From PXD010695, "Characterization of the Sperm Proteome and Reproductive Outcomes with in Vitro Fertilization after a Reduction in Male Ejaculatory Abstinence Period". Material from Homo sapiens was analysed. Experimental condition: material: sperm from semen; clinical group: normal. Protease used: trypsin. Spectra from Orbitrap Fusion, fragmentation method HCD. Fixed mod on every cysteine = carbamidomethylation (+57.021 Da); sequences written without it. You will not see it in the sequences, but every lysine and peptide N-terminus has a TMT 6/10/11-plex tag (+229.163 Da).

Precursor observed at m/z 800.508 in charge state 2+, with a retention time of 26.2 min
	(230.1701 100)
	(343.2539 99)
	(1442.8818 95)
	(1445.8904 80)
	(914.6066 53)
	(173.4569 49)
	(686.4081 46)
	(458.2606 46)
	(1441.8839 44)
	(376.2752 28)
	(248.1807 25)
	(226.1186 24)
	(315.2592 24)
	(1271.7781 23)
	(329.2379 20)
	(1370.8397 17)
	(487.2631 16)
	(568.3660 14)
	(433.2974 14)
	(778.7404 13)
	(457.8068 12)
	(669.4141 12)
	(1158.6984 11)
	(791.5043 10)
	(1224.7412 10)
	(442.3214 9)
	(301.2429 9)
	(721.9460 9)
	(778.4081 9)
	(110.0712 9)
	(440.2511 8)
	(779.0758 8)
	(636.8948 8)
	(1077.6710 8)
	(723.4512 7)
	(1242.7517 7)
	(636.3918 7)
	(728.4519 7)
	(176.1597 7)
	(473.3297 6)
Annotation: whole tag (230.1701); a1 (301.2429); b1 (329.2379); y1 (376.2752); b2 (442.3214); b4^2 (457.8068); y6^2 (636.3918); y6^2 M+1 (636.8948); y3 (686.4081); parent-H2O^2 (791.5043); b4 (914.6066); b5 (1077.6710); y5 (1158.6984); b6 (1224.7412); y6 (1271.7781)
Peptide call: VLKDYFK 90%
Mods: only the fixed ones | Formula: C69[13C]12H129N12[15N]3O17 | Calculated monoisotopic mass: 1599.0005 Da | Cleavages seen: 5 of 6 | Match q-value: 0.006 | Protein match: Cysteine--tRNA ligase, cytoplasmic (CARS1, P49589) | Protein positions: 80-86 | Species: Homo sapiens | Neutral mass: 1599.001 Da